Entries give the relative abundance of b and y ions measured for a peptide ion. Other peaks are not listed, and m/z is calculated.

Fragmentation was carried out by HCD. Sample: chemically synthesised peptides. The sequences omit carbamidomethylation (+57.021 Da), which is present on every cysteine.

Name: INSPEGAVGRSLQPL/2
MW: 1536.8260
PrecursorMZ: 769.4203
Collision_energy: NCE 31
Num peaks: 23
132.1019 2 y(1)
228.1343 19 b(2)
229.1547 100 y(2)
315.1663 11 b(3)
357.2133 2 y(3)
541.2617 2 b(5)
612.3408 12 y(12)^2
655.3466 2 b(13)^2
655.8568 3 y(13)^2
669.3203 1 b(7)
713.4304 2 y(6)
770.4519 16 y(7)
869.5203 10 y(8)
940.5574 3 y(9)
981.5112 1 b(10)
997.5789 12 y(10)
1068.5432 2 b(11)
1126.6215 5 y(11)
1181.6273 5 b(12)
1223.6743 16 y(12)
1309.6859 29 b(13)
1310.7063 22 y(13)
1424.7493 1 y(14)

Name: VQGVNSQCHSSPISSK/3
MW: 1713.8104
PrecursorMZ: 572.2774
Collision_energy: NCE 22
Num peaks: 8
228.1343 17 b(2)
285.1557 2 b(3)
384.2242 1 b(4)
609.2826 2 y(11)^2
666.3041 10 y(12)^2
715.8383 3 y(13)^2
744.3490 100 y(14)^2
808.3783 6 y(15)^2

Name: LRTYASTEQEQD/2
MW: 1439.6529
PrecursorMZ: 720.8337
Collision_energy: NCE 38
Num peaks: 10
134.0448 18 y(1)
262.1034 23 y(2)
270.1924 14 b(2)
534.3035 11 b(4)
605.3406 41 b(5)
692.3726 31 b(6)
793.4203 33 b(7)
922.4629 100 b(8)
1050.5215 48 b(9)
1179.5641 36 b(10)

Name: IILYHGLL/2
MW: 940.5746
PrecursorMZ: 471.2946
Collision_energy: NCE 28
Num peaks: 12
132.1019 14 y(1)
227.1754 39 b(2)
245.1860 6 y(2)
340.2595 2 b(3)
349.2052 3 b(6)^2
414.7525 2 y(7)^2
439.2664 38 y(4)
602.3297 18 y(5)
697.4032 21 b(6)
715.4138 100 y(6)
810.4872 7 b(7)
828.4978 32 y(7)

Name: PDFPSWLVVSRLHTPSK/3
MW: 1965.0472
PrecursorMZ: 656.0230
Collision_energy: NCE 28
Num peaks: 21
147.1128 5 y(1)
213.0870 74 b(2)
331.1976 26 y(3)
360.1554 29 b(3)
432.2453 10 y(4)
457.2082 3 b(4)
562.3328 3 y(10)^2
569.3042 3 y(5)
618.8748 3 y(11)^2
711.9144 3 y(12)^2
755.4304 14 y(13)^2
767.9119 3 b(13)^2
803.9568 100 y(14)^2
818.4357 7 b(14)^2
877.4910 53 y(15)^2
910.4781 2 b(16)^2
925.5214 3 y(8)
935.0045 34 y(16)^2
1024.5898 3 y(9)
1123.6582 3 y(10)
1236.7423 3 y(11)

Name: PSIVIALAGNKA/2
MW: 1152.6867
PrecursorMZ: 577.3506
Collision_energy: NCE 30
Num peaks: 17
185.0921 69 b(2)
218.1499 8 y(2)
298.1761 100 b(3)
379.2320 7 y(8)^2
389.2143 23 y(4)
397.2445 94 b(4)
460.2514 39 y(5)
510.3286 26 b(5)
573.3355 32 y(6)
581.3657 33 b(6)
644.3726 77 y(7)
694.4498 15 b(7)
757.4567 96 y(8)
765.4869 8 b(8)
856.5251 79 y(9)
969.6091 37 y(10)
1056.6411 41 y(11)